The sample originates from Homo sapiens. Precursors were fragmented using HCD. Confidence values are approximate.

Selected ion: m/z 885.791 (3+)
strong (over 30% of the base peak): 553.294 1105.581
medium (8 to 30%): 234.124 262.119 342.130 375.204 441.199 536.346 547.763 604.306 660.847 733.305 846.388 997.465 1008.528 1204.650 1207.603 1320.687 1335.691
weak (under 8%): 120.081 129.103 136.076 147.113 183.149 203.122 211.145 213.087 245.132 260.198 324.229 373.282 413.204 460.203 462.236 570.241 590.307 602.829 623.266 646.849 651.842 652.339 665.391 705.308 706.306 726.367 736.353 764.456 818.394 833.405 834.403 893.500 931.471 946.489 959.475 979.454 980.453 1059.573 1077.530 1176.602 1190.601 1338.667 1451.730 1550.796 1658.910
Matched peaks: y9 = 1105.581 | y9^2 = 553.294 | b10 = 1207.603 | a2 = 234.124 | b3 = 375.204 | b2 = 262.119 | b8 = 997.465 | b11 = 1320.687 | b11^2 = 660.847 | int PDEVEY = 733.305 | y10 = 1204.650 | y11 = 1335.691 | b10^2 = 604.306 | b9^2 = 547.763 | y4 = 536.346 | int PDE = 342.130 | y8 = 1008.528 | int VPDE = 441.199 | int PDEVE = 570.241 | y7 = 893.500 | y5 = 665.391 | b12 = 1451.730 | imm Y = 136.076 | int PD = 213.087 | imm F = 120.081 | b7 = 834.403 | int PL = 211.145 | int PLI = 324.229 | y1-H2O = 129.103 | y6 = 764.456 | y10^2 = 602.829 | int IM = 245.132 | y2 = 260.198 | int PL-CO = 183.149 | y1 = 147.113 | b11-NH3^2 = 652.339 | b6 = 706.306 | b13 = 1550.796 | b8-H2O iso1 = 980.453 | y3 = 373.282 | b11-H2O^2 = 651.842 | y14 = 1658.910 | b8-H2O = 979.454 | b12^2 = 726.367 | b4 = 462.236 | int SEDK = 460.203
Candidate: NFLSEDKYPLIMVPDEVEYLLK, 0.99
Bond coverage: 19 of 21
From protein: Differentially expressed in FDCP 6 homolog (DEF6, Q9H4E7)
Position in protein: 126-147
Observed mass: 2654.351 Da
Order taken from the database: N1-F2, E5-D6